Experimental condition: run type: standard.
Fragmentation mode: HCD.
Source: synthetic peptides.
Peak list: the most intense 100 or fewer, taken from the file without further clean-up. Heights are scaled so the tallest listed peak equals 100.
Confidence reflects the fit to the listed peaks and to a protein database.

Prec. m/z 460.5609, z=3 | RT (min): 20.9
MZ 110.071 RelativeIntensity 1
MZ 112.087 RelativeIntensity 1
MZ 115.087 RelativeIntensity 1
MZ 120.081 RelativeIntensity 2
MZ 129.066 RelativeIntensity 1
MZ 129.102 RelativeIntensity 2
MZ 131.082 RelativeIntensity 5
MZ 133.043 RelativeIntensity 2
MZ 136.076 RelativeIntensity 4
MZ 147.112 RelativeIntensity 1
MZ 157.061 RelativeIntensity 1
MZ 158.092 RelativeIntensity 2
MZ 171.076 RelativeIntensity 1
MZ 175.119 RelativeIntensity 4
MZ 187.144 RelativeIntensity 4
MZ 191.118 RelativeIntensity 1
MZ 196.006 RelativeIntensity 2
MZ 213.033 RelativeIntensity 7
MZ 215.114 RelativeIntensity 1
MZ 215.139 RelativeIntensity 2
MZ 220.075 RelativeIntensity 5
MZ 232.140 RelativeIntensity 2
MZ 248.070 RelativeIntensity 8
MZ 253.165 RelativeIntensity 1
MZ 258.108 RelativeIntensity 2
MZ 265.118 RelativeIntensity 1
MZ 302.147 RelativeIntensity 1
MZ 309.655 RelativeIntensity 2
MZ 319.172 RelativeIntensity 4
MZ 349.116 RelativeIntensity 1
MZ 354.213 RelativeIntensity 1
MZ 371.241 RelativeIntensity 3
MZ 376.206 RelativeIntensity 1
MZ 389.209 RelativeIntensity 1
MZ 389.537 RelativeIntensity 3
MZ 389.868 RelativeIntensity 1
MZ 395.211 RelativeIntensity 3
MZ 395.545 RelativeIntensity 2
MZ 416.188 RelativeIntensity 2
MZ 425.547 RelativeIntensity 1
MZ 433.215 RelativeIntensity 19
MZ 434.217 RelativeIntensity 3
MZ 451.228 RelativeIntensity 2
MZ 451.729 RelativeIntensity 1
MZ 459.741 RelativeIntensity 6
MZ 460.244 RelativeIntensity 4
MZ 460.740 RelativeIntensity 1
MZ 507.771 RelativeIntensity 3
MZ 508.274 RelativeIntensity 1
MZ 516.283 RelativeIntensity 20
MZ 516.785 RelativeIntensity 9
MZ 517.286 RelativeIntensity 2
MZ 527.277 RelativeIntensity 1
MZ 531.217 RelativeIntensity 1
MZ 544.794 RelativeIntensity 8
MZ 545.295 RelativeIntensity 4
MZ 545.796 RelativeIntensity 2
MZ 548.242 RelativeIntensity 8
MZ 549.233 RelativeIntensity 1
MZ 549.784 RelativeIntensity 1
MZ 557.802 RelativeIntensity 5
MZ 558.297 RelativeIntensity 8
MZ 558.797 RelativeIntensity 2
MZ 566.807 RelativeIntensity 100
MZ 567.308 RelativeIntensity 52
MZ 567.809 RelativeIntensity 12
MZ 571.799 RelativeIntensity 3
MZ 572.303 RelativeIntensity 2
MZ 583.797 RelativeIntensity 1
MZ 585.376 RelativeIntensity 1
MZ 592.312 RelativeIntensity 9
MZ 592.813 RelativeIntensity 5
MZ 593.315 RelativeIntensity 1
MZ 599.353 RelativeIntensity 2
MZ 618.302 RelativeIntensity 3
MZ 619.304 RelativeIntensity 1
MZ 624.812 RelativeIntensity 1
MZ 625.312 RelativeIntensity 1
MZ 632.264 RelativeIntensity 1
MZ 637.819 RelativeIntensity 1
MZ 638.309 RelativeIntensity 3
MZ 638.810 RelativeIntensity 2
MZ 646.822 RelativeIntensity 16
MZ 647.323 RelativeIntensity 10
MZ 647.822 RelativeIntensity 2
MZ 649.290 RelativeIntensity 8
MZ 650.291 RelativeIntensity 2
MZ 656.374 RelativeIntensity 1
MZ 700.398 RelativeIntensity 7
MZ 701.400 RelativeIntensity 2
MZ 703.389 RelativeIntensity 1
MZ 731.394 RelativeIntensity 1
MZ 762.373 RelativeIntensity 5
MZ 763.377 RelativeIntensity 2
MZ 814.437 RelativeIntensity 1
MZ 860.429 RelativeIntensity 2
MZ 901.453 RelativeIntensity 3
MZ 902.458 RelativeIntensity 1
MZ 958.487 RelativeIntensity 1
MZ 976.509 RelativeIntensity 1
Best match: SC(+57.02)TLRITDNSGR
Probability correct: 99%
Mods: carbamidomethylation on C2
Matched intensity: 75%
Observed mass: 1378.661 Da
Stretches of unproven order: L4-R5
Matched peaks:
- 175.119: y1
- 232.140: y2
- 319.172: y3
- 433.215: y4
- 548.242: y5
- 649.290: y6
- 762.373: y7
- 516.283: y9^2
- 566.807: y10^2
- 646.822: y11^2
- 248.070: b2
- 349.116: b3
- 618.302: b5
- 309.655: b5^2
- 731.394: b6
- 158.092: y1-NH3
- 215.114: y2-NH3
- 302.147: y3-NH3
- 416.188: y4-NH3
- 531.217: y5-NH3
- 632.264: y6-NH3
- 901.453: y8-NH3
- 451.228: y8-NH3^2
- 507.771: y9-NH3^2
- 557.802: y10-H2O^2
- 558.297: y10-NH3^2
- 637.819: y11-H2O^2
- 638.309: y11-NH3^2
- 220.075: a2
- 703.389: a6
- 187.144: internal TL-CO
- 215.139: internal TL
- 371.241: internal TLR
- 112.087: imm(R-NH3)
- 133.043: imm(C(cam))
- 434.217: y4 iso1
- 451.729: y8-NH3^2 iso1
- 508.274: y9-NH3^2 iso1
- 516.785: y9^2 iso1
- 517.286: y9^2 iso2
- 558.797: y10-NH3^2 iso1
- 567.308: y10^2 iso1
- 567.809: y10^2 iso2
- 619.304: b5 iso1
- 638.810: y11-NH3^2 iso1
- 647.323: y11^2 iso1
- 647.822: y11^2 iso2
- 650.291: y6 iso1
- 763.377: y7 iso1
- 902.458: y8-NH3 iso1